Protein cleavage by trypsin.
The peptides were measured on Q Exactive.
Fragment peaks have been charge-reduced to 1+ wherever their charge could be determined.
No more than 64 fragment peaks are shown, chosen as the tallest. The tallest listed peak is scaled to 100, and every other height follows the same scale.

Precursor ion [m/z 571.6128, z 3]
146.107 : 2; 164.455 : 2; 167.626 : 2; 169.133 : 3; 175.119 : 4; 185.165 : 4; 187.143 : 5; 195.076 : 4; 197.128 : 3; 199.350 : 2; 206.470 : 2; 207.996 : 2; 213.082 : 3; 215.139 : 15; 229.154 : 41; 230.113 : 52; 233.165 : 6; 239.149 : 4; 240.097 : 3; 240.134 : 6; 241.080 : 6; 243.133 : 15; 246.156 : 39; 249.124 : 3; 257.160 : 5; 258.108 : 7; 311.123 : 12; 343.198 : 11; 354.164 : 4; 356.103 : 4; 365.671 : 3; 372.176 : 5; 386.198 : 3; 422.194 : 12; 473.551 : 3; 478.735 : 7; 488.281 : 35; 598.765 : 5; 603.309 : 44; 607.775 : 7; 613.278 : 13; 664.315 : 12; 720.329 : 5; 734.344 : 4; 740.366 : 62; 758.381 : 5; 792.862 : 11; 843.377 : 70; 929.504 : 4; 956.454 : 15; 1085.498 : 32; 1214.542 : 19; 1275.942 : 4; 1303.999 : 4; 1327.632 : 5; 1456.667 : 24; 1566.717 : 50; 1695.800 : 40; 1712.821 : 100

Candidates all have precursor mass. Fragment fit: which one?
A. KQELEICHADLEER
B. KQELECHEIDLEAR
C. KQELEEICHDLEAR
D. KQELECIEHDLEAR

C fits best. How many b and y ions match? 10 for A, 15 for B, 20 for C and 16 for D.

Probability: 99%
Peak annotations: y1 at 175.119, y2 at 246.156, y4 at 488.281, y5 at 603.309, y6 at 740.366, y7 at 843.377, y7^2+ at 422.194, y8 at 956.454, y8^2+ at 478.735, y9 at 1085.498, y10 at 1214.542, y10^2+ at 607.775, y11 at 1327.632, y11^2+ at 664.315, y12 at 1456.667, y13^2+ at 792.862, b2 at 257.160, b3 at 386.198, b10^2+ at 613.278, b12^2+ at 734.344, y10-18^2+ at 598.765, y12-17^2+ at 720.329, y13-18 at 1566.717, b2-18 at 239.149, b2-17 at 240.134, precursor at 1712.821, internal-EL-28 at 215.139, internal-QE-28 at 230.113, internal-QE-18 at 240.097, internal-EL at 243.133, internal-QE at 258.108, internal-ELE-18 at 354.164, internal-CHD at 356.103, internal-ELE at 372.176